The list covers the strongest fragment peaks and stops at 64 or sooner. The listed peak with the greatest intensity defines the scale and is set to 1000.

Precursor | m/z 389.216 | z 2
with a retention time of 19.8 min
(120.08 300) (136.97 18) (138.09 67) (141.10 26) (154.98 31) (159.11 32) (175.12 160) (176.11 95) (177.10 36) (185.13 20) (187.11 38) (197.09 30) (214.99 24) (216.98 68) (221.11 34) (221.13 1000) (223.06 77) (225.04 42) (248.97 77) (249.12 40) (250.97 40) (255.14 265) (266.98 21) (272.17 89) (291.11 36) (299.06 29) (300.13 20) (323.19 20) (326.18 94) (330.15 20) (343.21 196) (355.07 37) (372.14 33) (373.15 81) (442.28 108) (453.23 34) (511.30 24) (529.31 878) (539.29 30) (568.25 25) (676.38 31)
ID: TFSVAPR (prob. 99%)
Formula: C35H56N10O10
Explained intensity: 75%
Bonds covered: 6 of 6
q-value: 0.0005
From protein: Glycosyl hydrolase, putative (AFUA_2G00680, Q4WIT8)
Residues: 77-83
Observed mass: 776.417 Da
Cleavage: one end was not made by the enzyme
Explained peaks:
221.13	a2+
529.31	y5+
120.08	immonium F
255.14	y2-NH3+
343.21	y3+
175.12	y1+
442.28	y4+
326.18	y3-NH3+
272.17	y2+
249.12	b2+
187.11	internal-SV
159.11	internal-SV-CO
676.38	y6+
511.30	y5-H2O+

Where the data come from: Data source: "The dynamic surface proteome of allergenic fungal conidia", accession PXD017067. Sample conditions: material: resting conidia. Enzyme: trypsin. Analysis was carried out on Q Exactive.